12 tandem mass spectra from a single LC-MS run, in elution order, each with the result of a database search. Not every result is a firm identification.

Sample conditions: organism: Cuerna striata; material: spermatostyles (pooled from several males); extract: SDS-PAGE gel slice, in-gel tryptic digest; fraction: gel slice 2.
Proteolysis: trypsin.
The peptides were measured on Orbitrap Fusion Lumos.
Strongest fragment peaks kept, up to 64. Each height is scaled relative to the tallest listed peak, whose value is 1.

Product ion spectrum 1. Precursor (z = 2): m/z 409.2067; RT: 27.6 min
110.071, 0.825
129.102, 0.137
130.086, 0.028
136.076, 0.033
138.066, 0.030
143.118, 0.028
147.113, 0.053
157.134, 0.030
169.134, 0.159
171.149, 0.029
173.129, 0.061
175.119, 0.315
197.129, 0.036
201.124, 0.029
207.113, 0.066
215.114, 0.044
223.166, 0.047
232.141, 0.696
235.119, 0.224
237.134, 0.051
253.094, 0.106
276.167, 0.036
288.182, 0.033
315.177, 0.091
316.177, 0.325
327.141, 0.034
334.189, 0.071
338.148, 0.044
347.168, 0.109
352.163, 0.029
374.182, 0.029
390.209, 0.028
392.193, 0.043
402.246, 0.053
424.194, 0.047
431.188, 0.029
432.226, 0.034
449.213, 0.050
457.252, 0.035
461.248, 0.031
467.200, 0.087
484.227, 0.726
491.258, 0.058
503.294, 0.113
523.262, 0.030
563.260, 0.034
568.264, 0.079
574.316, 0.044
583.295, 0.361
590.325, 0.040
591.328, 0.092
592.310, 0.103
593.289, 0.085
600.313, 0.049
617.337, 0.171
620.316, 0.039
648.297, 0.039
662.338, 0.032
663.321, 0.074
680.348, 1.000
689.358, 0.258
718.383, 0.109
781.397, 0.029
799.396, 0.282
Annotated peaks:
y1 +R 175.119
y2 +G 232.141
y3 +D 347.168
y4 +H 484.227
y5 +V 583.295
y6 +P 680.348
b2 +HP 235.119
b3 +V 334.189
y2-NH3 215.114
y4-NH3 467.200
y6-H2O 662.338
y6-NH3 663.321
b3-H2O 316.177
b5-H2O 568.264
int PV-CO 169.134
int PV 197.129
int VH 237.134
int HD 253.094
int VHD 352.163
int PVHD 449.213
immonium H 110.071
Candidates, best first:
1) HPVHDGR, 0.99
PTMs: none; Share of listed intensity explained: 67%; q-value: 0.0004

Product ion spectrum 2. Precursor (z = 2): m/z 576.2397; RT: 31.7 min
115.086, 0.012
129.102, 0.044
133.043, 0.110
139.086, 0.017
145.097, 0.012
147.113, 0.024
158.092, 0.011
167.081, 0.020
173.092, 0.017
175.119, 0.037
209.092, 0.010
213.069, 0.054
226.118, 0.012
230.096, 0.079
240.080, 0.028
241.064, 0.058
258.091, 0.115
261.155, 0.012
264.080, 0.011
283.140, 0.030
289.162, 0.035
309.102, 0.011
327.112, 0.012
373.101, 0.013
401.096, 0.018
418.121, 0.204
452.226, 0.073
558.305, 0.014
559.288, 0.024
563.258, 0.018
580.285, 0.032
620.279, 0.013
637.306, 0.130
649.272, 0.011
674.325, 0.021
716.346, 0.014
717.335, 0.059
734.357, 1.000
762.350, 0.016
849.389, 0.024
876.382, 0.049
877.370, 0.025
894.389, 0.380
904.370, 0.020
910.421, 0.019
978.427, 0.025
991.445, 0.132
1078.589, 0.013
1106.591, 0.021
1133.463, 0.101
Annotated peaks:
y1 +R 175.119
y3 +GG 289.162
y4 +Y 452.226
y5 +Q 580.285
y6 +G 637.306
y7 +P 734.357
y8 +C(cam) 894.389
y9 +P 991.445
b2 +C(cam)P 258.091
b3 +C(cam) 418.121
y1-NH3 158.092
y5-NH3 563.258
y6-NH3 620.279
y7-NH3 717.335
y8-NH3 877.370
b2-H2O 240.080
a1 133.043
a2 230.096
int PGQ 283.140
Candidates, best first:
1) C(cam)PC(cam)PGQYGGR, 0.75

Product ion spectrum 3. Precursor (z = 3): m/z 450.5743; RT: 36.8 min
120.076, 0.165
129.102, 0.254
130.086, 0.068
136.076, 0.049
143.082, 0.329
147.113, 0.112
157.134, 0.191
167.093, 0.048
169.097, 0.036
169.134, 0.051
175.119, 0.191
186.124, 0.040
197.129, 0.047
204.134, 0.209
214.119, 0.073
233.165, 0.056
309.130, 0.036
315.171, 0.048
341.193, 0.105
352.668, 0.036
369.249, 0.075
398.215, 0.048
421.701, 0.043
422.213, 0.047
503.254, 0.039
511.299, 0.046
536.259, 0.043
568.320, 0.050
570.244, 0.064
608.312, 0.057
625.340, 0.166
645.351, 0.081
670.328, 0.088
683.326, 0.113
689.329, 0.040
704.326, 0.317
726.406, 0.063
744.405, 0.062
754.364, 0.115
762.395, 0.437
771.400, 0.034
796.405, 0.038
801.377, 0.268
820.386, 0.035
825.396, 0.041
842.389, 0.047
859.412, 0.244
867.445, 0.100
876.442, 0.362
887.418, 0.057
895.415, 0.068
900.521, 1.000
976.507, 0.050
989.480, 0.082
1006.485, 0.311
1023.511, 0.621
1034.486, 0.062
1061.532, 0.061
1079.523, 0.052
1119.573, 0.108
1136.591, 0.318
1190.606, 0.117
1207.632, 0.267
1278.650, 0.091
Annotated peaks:
y1 +K 147.113
y2 +G 204.134
y3 +H(cam) 398.215
y4 +I 511.299
y5 +N 625.340
y6 +H 762.395
y7 +N 876.442
y8 +F 1023.511
y9 +L 1136.591
y10 +A 1207.632
b2 +AA 143.082
b3 +A 214.119
y1-H2O 129.102
y1-NH3 130.086
y5-NH3 608.312
y7-NH3 859.412
y8-NH3 1006.485
y9-NH3 1119.573
y10-NH3 1190.606
a3 186.124
int NIH(cam) 422.213
Candidates, best first:
1) AAALFNHNIH(cam)GK, 0.75

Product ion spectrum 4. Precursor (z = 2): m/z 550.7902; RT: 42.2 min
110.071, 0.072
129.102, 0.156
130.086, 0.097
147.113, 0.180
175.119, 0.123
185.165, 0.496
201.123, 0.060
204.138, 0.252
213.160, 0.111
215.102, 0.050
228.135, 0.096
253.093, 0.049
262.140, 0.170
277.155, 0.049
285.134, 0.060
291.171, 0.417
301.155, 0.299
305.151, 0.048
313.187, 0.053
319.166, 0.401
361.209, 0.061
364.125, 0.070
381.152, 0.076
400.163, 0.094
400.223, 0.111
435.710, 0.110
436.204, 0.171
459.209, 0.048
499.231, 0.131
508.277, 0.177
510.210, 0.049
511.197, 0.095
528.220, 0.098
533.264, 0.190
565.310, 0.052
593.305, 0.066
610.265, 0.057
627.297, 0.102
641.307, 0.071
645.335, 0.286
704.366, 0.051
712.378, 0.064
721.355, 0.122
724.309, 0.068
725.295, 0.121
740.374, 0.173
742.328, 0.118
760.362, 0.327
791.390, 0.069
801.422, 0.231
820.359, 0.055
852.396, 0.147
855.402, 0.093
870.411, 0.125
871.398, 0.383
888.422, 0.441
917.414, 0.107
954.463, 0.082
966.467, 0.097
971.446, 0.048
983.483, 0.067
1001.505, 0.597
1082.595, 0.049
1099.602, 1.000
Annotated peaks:
y1 +K 147.113
y2 +D 262.140
y3 +V 361.209
y4 +F 508.277
y5 +H 645.335
y6 +N(deam) 760.362
y7 +Q 888.422
y8 +L 1001.505
b2 +VL 213.160
b5 +QN(deam)H 593.305
b6 +F 740.374
b8 +VD 954.463
y1-H2O 129.102
y1-NH3 130.086
y7-H2O 870.411
y7-NH3 871.398
y7-H2O++ 435.710
y7-NH3++ 436.204
a2 185.165
a5 565.310
a6 712.378
int VD 215.102
int N(deam)H 253.093
int HF 285.134
int QN(deam)H 381.152
int N(deam)HF 400.163
int N(deam)HFV 499.231
int QN(deam)HF 528.220
immonium H 110.071
Candidates, best first:
1) VLQN(deam)HFVDK, 0.99
PTMs: deamidation on N4; Share of listed intensity explained: 50%; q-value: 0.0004

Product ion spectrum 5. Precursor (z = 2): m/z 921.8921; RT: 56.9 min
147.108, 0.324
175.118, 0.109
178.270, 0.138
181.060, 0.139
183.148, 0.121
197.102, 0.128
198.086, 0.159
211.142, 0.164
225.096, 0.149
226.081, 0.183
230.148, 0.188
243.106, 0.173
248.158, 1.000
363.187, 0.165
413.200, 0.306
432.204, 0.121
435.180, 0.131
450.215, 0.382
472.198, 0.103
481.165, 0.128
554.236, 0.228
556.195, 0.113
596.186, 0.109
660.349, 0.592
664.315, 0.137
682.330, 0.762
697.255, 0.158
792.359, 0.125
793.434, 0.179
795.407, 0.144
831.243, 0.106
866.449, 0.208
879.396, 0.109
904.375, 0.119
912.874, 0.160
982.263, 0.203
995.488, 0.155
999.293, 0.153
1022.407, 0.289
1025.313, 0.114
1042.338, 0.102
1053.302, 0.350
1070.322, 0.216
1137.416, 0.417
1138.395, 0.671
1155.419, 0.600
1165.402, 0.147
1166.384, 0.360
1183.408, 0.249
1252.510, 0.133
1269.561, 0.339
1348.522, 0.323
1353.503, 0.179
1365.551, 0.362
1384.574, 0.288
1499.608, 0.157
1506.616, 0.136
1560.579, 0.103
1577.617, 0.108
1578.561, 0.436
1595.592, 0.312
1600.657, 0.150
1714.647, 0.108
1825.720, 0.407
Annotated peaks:
y2 +TK 248.158
y3 +D 363.187
y4 +S 450.215
y6 +PL 660.349
y9 +E(na)AL 995.488
y11 +NC(cam) 1269.561
y12 +D 1384.574
y13 +D 1499.608
y14 +T 1600.657
b2 +QN 243.106
b8 999.293
b9 +A 1070.322
b10 +L 1183.408
b14 1595.592
y2-H2O 230.148
y4-H2O 432.204
b2-H2O 225.096
b2-NH3 226.081
b5-H2O 556.195
b7-NH3 831.243
b8-NH3 982.263
b9-NH3 1053.302
b10-H2O 1165.402
b10-NH3 1166.384
b14-H2O 1577.617
b14-NH3 1578.561
a9 1042.338
a10 1155.419
precursor-H2O++ 912.874
int PLSD 413.200
Candidates, best first:
1) QNTDDNC(cam)EALPLSDTK plus a sodium ion in place of a proton (+21.982 Da), site not determined, 0.90

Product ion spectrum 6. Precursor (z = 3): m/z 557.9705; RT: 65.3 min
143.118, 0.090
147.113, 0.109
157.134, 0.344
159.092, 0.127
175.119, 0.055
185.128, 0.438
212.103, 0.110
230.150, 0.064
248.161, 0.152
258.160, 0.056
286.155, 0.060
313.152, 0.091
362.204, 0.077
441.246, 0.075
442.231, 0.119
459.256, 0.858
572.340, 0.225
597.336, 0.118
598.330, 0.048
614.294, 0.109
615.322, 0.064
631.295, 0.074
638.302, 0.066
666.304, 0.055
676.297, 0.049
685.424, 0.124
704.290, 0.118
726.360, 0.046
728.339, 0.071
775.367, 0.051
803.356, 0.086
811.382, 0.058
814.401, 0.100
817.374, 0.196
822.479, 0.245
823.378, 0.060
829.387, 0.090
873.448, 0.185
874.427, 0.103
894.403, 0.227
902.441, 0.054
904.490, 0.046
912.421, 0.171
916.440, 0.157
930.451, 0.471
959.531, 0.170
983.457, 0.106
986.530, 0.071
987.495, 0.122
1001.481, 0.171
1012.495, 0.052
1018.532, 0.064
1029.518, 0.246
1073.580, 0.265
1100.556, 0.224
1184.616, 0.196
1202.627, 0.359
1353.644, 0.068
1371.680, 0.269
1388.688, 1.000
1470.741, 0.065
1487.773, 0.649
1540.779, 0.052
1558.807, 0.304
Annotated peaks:
y1 +K 147.113
y2 +T 248.161
y3 +N 362.204
y4 +P 459.256
y5 +L 572.340
y6 +L 685.424
y7 +H 822.479
y8 +H 959.531
y9 +N 1073.580
y10 +E 1202.627
y11 +W 1388.688
y12 +V 1487.773
y13 +A 1558.807
b2 +LA 185.128
b9 1100.556
y2-H2O 230.150
y4-H2O 441.246
y4-NH3 442.231
y10-H2O 1184.616
y11-NH3 1371.680
y12-NH3 1470.741
y13-H2O 1540.779
b10-H2O++ 598.330
a2 157.134
int PN 212.103
int VW-CO 258.160
int VW 286.155
int PNT 313.152
immonium W 159.092
Candidates, best first:
1) LAVWENHHLLPNTK, 0.99
PTMs: none; Share of listed intensity explained: 64%; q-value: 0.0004

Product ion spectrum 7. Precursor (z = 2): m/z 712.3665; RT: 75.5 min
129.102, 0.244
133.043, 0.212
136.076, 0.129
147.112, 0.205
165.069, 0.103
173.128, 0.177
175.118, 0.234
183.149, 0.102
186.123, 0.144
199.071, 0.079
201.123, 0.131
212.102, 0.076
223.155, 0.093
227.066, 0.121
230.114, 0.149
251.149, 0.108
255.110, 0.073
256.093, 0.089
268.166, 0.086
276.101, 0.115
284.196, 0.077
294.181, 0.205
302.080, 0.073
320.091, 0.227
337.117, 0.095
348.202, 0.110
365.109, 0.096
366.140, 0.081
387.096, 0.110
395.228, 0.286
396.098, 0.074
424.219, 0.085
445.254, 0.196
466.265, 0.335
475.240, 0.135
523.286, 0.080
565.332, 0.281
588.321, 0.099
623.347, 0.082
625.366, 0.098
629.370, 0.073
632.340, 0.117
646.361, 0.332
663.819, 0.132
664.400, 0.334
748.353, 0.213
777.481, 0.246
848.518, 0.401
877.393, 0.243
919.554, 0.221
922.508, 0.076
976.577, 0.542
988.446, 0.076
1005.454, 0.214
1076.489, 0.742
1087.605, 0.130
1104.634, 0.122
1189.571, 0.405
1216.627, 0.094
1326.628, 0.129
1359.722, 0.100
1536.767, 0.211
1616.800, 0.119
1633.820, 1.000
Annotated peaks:
y1 +K 147.112
y6 646.361
y8 +YL 922.508
b2 +TQ 230.114
y1-H2O 129.102
y11-H2O++ 588.321
b2-H2O 212.102
immonium Y 136.076
Candidates, best first:
1) TQGDVYLPAVMTK selected as M+1, 0.45
2) KGLIDENTQMFK, 0.05

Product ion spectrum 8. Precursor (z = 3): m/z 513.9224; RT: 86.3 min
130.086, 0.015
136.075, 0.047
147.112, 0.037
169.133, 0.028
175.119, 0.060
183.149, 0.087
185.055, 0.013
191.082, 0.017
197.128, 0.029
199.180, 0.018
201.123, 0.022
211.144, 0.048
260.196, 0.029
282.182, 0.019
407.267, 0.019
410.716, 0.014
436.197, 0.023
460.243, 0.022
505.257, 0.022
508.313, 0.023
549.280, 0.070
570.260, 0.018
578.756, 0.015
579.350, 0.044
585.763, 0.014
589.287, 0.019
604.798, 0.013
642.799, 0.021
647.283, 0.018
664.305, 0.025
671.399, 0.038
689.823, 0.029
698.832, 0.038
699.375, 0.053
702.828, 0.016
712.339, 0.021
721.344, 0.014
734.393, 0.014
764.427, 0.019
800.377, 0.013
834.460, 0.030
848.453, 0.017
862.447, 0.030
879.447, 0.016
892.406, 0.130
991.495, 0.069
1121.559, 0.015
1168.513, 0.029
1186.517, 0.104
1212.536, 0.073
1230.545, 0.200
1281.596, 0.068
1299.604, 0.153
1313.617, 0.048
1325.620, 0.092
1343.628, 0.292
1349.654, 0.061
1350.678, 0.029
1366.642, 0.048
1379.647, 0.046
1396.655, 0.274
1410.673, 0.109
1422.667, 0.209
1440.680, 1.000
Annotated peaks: nothing assigned
Candidates, best first: not identified

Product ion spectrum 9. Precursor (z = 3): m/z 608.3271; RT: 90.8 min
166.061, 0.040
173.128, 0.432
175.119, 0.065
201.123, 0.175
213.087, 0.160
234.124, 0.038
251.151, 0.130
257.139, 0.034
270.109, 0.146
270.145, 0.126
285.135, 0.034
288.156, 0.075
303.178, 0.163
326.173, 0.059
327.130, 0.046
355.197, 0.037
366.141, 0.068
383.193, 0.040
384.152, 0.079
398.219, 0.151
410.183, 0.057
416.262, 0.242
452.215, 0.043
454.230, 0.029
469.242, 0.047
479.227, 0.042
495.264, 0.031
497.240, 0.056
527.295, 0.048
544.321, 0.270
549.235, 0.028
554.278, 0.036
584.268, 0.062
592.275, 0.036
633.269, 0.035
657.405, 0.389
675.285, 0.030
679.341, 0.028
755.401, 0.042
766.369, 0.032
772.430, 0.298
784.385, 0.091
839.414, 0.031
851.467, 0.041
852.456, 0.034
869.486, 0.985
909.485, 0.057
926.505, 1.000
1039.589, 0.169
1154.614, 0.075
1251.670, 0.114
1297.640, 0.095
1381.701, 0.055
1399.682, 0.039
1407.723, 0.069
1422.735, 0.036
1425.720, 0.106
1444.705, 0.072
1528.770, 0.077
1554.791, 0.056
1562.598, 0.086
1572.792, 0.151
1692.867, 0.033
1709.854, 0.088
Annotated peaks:
y1 +R 175.119
y3 +GA 303.178
y4 +L 416.262
y5 +Q 544.321
y6 +L 657.405
y7 +D 772.430
y8 +P 869.486
y9 +G 926.505
y10 +L 1039.589
y11 +D 1154.614
y12 +P 1251.670
y15 +GGG 1422.735
b2 +SI 201.123
b3 +S 288.156
b9 784.385
b15 1407.723
y5-NH3 527.295
y7-NH3 755.401
y8-H2O 851.467
y8-NH3 852.456
y9-NH3 909.485
b3-H2O 270.145
b9-H2O 766.369
a2 173.128
int PD 213.087
int GPD 270.109
int PDL 326.173
int GGPD 327.130
int GPDL 383.193
int PDLQ 454.230
Candidates, best first:
1) SISLGGGPDLGPDLQLGAR, 0.99
PTMs: none; Share of listed intensity explained: 73%; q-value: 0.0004

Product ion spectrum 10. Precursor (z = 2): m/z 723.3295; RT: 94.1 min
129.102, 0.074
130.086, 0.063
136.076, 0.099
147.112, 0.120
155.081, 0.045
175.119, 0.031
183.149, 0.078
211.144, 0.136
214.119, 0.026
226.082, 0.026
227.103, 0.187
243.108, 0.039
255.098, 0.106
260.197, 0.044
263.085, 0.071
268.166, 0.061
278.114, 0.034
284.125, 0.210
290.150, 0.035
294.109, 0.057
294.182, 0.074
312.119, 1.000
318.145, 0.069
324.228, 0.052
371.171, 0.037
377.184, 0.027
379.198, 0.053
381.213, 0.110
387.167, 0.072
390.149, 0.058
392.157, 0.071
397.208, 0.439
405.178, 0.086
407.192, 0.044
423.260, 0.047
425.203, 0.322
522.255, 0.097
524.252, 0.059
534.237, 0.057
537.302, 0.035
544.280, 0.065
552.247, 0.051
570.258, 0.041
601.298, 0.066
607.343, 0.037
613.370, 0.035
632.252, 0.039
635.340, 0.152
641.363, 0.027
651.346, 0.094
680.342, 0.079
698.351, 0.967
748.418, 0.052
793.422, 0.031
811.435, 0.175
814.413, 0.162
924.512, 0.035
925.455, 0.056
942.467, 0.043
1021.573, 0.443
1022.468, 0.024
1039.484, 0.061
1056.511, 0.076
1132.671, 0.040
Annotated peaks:
y1 +K 147.112
y2 +I 260.197
y3 +Y 423.260
y4 +N 537.302
y5 +N 651.346
y6 +Y 814.413
y7 +Q 942.467
y8 +N 1056.511
b3 +C(pyrocam)FV 390.149
b5 +NQ 632.252
y1-H2O 129.102
y1-NH3 130.086
y8-NH3 1039.484
a2 263.085
immonium Y 136.076
Candidates, best first:
1) C(pyrocam)FVNQYNNYIK, 0.40

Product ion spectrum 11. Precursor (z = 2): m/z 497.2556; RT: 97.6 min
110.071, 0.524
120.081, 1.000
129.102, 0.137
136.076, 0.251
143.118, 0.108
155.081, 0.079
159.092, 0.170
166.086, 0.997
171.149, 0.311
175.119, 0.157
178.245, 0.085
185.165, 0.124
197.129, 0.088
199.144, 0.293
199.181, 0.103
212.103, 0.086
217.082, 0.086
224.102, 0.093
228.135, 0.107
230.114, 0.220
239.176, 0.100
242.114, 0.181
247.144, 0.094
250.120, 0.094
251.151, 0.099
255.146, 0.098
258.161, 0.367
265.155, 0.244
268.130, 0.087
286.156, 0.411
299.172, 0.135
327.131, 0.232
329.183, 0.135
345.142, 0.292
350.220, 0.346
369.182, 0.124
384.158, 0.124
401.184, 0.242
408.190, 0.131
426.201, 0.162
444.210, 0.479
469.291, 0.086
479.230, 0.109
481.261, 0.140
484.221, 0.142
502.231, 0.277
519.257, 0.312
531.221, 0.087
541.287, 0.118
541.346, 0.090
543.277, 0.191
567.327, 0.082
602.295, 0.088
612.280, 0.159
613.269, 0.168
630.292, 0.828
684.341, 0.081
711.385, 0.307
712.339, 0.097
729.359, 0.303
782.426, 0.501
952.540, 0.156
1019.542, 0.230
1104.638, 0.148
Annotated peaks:
y1 +F 166.086
y2 +V 265.155
b2 +WV 286.156
b3 +D 401.184
b4 +T 502.231
b5 +Q 630.292
b6 +V 729.359
y2-H2O 247.144
b4-H2O 484.221
b5-H2O 612.280
b5-NH3 613.269
b6-NH3 712.339
a2 258.161
a5 602.295
int DTQ-H2O 327.131
int TQV 329.183
int DTQ 345.142
int VDTQ 444.210
immonium F 120.081
immonium W 159.092
Candidates, best first:
1) WVDTQVVF, 0.99
PTMs: none; Share of listed intensity explained: 48%; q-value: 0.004

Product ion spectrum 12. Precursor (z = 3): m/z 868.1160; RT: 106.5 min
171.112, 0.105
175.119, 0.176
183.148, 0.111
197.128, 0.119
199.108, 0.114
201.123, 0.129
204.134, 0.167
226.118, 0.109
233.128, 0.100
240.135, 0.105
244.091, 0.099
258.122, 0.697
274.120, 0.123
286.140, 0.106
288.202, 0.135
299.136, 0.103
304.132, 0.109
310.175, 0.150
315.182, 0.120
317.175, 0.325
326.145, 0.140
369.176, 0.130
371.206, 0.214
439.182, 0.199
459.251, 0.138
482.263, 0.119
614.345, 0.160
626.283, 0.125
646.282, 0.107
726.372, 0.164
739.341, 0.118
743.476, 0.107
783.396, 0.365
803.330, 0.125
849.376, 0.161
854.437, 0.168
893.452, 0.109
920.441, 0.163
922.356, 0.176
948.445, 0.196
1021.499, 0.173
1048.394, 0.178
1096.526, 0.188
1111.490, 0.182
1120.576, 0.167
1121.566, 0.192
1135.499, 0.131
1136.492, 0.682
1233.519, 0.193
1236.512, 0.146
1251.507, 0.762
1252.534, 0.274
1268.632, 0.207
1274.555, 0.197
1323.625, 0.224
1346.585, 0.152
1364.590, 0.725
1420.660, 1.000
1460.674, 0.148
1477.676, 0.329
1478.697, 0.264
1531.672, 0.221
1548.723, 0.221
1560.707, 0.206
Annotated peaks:
y2 +YK 310.175
y6 726.372
y7 +G 783.396
y8 +A 854.437
y12 1323.625
y13 +P 1420.660
b2 +IG 171.112
b3 +D 286.140
b5-H2O 482.263
Candidates, best first:
1) IGDLTIAWTPLPPEDQAGPGVYYK selected as M+1, 0.90
PTMs: none; Share of listed intensity explained: 18%; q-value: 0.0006